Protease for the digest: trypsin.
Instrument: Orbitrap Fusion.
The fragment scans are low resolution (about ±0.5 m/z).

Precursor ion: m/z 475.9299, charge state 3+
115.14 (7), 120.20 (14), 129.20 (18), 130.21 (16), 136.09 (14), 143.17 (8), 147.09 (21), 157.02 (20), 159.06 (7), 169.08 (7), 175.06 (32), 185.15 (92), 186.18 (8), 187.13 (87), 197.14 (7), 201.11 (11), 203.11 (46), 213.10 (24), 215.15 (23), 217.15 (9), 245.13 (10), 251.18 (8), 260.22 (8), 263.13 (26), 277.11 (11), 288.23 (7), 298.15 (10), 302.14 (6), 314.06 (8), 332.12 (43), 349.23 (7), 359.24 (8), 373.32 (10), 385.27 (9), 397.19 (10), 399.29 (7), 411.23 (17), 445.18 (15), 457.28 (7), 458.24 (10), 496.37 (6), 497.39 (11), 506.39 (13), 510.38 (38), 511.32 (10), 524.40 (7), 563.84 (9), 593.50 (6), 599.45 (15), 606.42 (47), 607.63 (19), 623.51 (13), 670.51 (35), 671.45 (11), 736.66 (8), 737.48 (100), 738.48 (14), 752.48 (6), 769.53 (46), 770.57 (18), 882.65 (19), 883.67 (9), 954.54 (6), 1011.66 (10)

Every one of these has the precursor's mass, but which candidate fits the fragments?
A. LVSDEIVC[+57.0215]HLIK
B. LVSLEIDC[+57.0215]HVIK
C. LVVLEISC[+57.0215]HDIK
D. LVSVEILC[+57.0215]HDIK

LVSDEIVC[+57.0215]HLIK (A). Matched b and y fragment ions: 15 for A, 9 for B, 5 for C and 7 for D.

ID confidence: almost certain, 99%
Labelled peaks: 147.09 y1, 260.22 y2, 373.32 y3, 187.13 y3 2+, 510.38 y4, 670.51 y5, 769.53 y6, 385.27 y6 2+, 882.65 y7, 1011.66 y8, 506.39 y8 2+, 563.84 y9 2+, 213.10 b2, 129.20 y1-H2O, 752.48 y6-NH3, 497.39 y8-H2O 2+, 397.19 b4-H2O, 185.15 a2, 511.32 y4 isotope, 671.45 y5 isotope, 770.57 y6 isotope, 883.67 y7 isotope